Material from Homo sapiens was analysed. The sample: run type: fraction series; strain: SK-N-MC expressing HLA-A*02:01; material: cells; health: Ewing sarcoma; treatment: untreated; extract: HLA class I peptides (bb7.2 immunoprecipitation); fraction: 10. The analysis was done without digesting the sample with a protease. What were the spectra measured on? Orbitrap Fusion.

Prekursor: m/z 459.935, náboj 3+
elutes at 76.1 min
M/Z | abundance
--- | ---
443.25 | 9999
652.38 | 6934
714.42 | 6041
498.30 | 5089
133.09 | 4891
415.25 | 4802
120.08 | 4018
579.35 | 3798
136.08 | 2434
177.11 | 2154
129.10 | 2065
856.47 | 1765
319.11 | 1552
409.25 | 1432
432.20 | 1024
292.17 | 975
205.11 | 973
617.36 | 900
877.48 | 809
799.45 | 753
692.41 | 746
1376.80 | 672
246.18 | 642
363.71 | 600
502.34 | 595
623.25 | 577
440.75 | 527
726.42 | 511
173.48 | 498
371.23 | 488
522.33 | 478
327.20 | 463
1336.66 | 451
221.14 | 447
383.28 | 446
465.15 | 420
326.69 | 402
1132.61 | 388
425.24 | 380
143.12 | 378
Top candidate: RLIDPGFGIYKV
Certainty: near certain
Mods: none
Elemental formula: C66H104N16O16
Explained intensity: 43%
Bonds covered: 7 of 11
Species: Homo sapiens
Labelled peaks: 120.08 is Imm-F; 136.08 is Imm-Y; 246.18 is y2; 292.17 is int(YK); 326.69 is b6^2+; 363.71 is y6^2+; 383.28 is b3; 409.25 is y3; 440.75 is y8^2+; 498.30 is b4; 522.33 is y4; 579.35 is y5; 652.38 is b6; 726.42 is y6; 799.45 is b7; 856.47 is b8; 1132.61 is b10